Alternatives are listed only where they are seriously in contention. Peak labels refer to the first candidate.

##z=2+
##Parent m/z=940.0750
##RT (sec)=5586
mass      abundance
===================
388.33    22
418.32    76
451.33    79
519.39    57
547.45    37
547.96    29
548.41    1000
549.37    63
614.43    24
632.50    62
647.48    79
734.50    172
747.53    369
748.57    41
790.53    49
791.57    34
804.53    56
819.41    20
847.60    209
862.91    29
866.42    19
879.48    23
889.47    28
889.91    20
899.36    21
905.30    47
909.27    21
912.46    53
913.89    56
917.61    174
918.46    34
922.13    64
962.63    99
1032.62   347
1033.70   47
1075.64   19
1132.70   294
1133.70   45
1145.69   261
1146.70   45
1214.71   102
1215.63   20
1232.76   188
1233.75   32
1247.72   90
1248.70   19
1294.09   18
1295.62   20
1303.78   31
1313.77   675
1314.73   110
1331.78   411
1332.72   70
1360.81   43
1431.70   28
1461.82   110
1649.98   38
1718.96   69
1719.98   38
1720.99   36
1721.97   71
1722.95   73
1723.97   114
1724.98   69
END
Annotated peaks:
418.32,b(1)
451.33,y(1)
519.39,b(2)
548.41,y(2)
549.37,y(2) iso1
614.43,b(3)-H2O
632.50,b(3)
647.48,y(3)
734.50,y(4)
747.53,b(4)
748.57,b(4) iso1
804.53,b(5)
847.60,y(5)
1032.62,b(7)
1033.70,b(7) iso1
1075.64,y(7)
1132.70,y(8)
1133.70,y(8) iso1
1145.69,b(8)
1146.70,b(8) iso1
1214.71,b(9)-H2O
1215.63,b(9)-H2O iso1
1232.76,b(9)
1233.75,b(9) iso1
1247.72,y(9)
1248.70,y(9) iso1
1303.78,a(10)
1313.77,b(10)-H2O
1314.73,b(10)-H2O iso1
1331.78,b(10)
1332.72,b(10) iso1
1360.81,y(10)
1461.82,y(11)
Peptide candidates:
  (+304.21)-LTIDGVEISVPK(+304.21), 99%
Modified residues: a TMTpro tag on the N-terminus and a TMTpro tag on K12
Elemental formula: C73[13C]14H149N15[15N]4O25
Precursor error: +1.7 ppm
Intensity explained: 78%
Cleavages seen: 10 of 11
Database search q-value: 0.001
From protein: NADH-quinone oxidoreductase (J4032_03370, A0ABY3WLF5)
Location: 23-34
Protein's organism: Streptomyces formicae
Neutral mass: 1878.135 Da
Peptide ends: one end was not made by the enzyme
Order taken from the database: V6-E7

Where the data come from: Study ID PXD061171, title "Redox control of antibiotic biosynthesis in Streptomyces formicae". The sample was prepared from Streptomyces formicae. Recorded for this sample: material: whole-cell biomass; medium: SFM agar; time: 5 days growth. Cleaved with trypsin. Instrument: Orbitrap Eclipse (fragmentation by CID). Fragments were measured at unit resolution, so match them within 0.5 m/z.